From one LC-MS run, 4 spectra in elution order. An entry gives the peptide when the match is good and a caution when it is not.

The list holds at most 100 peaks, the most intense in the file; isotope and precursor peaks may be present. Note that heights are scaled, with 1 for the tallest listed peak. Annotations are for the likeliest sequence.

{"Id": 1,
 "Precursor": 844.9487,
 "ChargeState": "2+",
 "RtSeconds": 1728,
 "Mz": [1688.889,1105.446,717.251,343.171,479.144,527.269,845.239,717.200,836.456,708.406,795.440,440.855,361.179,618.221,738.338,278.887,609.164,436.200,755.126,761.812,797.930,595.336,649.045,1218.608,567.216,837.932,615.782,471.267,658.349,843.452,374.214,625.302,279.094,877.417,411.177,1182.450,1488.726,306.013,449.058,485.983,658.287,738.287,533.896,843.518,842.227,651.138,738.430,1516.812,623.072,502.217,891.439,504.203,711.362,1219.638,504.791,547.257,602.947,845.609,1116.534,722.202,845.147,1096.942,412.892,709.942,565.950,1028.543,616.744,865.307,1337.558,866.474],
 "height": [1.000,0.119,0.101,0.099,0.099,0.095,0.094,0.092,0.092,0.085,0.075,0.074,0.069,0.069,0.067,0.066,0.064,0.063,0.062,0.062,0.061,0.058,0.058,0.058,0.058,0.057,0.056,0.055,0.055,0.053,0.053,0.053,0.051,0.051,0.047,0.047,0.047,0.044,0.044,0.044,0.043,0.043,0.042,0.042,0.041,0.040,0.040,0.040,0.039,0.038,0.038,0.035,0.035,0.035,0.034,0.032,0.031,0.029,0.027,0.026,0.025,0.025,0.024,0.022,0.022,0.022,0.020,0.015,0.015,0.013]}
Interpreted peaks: 374.214 (y4); 471.267 (y5); 738.430 (y8); 795.440 (y9); 866.474 (y10); 343.171 (b3); 1218.608 (b14); 658.349 (b15 2+); 877.417 (b10-NH3); 1688.889 (precursor)
Best match: RGETGPAGPAGPIGPAGAR, fair, 65%

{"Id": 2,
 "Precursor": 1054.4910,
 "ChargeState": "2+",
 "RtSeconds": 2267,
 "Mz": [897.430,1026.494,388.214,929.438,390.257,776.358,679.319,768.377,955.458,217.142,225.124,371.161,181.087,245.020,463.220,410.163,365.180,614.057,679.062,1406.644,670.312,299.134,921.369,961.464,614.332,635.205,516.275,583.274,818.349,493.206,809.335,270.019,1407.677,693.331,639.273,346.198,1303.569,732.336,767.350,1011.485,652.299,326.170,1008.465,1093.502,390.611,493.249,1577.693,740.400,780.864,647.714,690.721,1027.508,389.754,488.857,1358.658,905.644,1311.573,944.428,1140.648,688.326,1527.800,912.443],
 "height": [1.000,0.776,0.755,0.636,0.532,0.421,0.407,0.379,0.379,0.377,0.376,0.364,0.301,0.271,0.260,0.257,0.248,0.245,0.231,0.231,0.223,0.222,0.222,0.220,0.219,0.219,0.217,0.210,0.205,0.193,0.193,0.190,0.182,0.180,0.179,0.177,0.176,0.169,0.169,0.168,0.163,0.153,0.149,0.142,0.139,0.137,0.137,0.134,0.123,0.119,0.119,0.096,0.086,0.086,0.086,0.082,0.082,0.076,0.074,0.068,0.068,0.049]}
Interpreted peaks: 388.214 (y4); 516.275 (y5); 688.326 (y7); 929.438 (y10); 1026.494 (y11); 1358.658 (y15); 897.430 (y20 2+); 961.464 (y22 2+); 679.319 (b8); 670.312 (y7-H2O); 1008.465 (y11-H2O); 732.336 (b9-H2O); 299.134 (GQP(+15.99) internal)
Best match: GEAGPP(+15.99)GPAGFAGPP(+15.99)GADGQP(+15.99)GAK, speculative, 35%

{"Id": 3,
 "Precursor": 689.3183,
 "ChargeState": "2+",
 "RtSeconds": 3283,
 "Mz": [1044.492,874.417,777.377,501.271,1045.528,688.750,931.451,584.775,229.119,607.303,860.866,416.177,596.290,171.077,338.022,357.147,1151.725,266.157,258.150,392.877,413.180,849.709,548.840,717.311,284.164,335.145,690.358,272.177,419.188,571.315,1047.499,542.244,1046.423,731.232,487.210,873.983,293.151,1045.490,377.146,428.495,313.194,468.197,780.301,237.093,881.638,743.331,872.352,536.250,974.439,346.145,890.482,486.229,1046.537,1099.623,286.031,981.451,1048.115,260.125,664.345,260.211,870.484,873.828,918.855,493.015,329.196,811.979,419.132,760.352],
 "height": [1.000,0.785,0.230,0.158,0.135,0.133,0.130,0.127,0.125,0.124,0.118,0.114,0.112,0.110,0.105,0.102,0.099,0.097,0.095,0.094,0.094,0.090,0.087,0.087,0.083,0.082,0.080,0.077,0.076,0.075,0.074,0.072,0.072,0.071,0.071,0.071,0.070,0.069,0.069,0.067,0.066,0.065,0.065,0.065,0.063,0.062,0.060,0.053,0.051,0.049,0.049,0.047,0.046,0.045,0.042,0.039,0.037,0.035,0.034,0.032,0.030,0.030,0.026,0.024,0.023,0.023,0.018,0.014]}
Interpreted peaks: 272.177 (y2); 329.196 (y3); 607.303 (y5); 777.377 (y7); 874.417 (y8); 931.451 (y9); 1044.492 (y10); 596.290 (y11 2+); 760.352 (y7-NH3); 1045.490 (y10 13C)
Best match: EGFP(+15.99)GPP(+15.99)GFMGPR, fair, 75%

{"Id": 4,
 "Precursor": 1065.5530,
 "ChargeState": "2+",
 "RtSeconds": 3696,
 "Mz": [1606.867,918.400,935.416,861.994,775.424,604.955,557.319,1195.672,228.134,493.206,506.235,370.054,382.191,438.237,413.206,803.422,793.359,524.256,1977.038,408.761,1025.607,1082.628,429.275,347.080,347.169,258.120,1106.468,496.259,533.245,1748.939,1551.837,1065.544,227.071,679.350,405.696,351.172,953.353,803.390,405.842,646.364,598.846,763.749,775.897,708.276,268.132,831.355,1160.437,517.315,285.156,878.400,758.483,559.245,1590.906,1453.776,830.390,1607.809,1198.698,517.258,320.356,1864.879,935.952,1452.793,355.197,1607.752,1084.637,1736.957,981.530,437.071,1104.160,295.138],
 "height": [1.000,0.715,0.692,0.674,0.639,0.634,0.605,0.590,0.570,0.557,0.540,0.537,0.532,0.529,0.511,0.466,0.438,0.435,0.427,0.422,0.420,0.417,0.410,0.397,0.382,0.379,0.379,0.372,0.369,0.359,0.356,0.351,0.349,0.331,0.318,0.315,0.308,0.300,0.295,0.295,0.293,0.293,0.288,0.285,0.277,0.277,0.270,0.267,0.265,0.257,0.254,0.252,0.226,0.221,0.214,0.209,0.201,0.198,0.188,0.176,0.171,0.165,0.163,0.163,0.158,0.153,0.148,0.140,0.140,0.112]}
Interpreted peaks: 517.315 (y5); 1025.607 (y11); 1082.628 (y12); 1195.672 (y13); 1452.793 (y16); 775.424 (y17 2+); 1606.867 (y18); 268.132 (b3); 524.256 (b6); 935.416 (b11); 557.319 (y6-NH3); 506.235 (b6-H2O); 830.390 (b10-H2O); 831.355 (b10-NH3); 918.400 (b11-NH3); 438.237 (P(+15.99)GPLG internal)
Best match: GPP(+15.99)GAQGPP(+15.99)GSP(+15.99)GPLGIAGLTGAR, speculative, 35%

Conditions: Sample source (organism): Mus musculus. Proteins were cut into peptides with trypsin. The experiment used impact II as its mass spectrometer.